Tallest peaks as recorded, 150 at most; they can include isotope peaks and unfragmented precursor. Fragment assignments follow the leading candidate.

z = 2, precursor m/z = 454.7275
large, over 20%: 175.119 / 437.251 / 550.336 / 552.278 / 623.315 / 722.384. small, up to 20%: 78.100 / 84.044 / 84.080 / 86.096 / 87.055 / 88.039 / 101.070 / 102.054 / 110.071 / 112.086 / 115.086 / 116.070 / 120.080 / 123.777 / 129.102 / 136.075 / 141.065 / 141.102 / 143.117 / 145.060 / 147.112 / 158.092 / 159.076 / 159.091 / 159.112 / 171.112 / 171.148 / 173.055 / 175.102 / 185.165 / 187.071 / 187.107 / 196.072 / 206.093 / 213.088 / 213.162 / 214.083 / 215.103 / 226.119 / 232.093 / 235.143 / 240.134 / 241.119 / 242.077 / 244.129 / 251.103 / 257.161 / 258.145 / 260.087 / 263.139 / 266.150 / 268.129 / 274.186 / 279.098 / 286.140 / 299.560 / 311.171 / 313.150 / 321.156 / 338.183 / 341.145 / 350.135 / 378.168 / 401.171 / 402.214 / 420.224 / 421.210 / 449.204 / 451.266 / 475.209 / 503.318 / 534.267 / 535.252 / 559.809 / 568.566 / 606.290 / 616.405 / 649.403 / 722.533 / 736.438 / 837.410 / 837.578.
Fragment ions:
| m/z | ion |
|---|---|
| 88.039 | imm(D) |
| 112.086 | imm(R-17) |
| 136.075 | imm(Y) |
| 143.117 | int VA-28 |
| 158.092 | y1-17 |
| 159.076 | a2 |
| 171.112 | int VA |
| 175.119 | y1 |
| 187.071 | b2 |
| 187.107 | int DV-28 |
| 215.103 | int DV |
| 235.143 | int YV-28 |
| 251.103 | int DY-28 |
| 257.161 | y2-17 |
| 258.145 | a3 |
| 263.139 | int YV |
| 268.129 | b3-18 |
| 274.186 | y2 |
| 279.098 | int DY |
| 286.140 | b3 |
| 350.135 | int ADY |
| 378.168 | int DYV |
| 420.224 | y3-17 |
| 437.251 | y3 |
| 449.204 | int VADY |
| 534.267 | y4-18 |
| 535.252 | y4-17 |
| 552.278 | y4 |
| 606.290 | y5-17 |
| 623.315 | y5 |
| 722.384 | y6 |
| 837.410 | y7 |
Top candidate: ADVADYVR
Posterior probability: 99%
Close rivals: none close
Formula: C39H61N11O14
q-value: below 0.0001
Protein match: Serine/threonine-protein kinase WNG1 (ROP35, A0A7J6K7Y0)
Protein positions: 448-455
Measured neutral mass: 907.440 Da
Probably co-isolated: DGSVVIYR (2+), giving b2 173.055, b3 260.087, y2 338.183, y3 451.266, y4 550.336, y5 649.403, y6 736.438

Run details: The analysed material came from Toxoplasma gondii ME49. Recorded for this sample: strain: ME49; extract: in-gel tryptic digest. Digestion of the proteins employed trypsin. The mass spectrometer was Orbitrap Eclipse.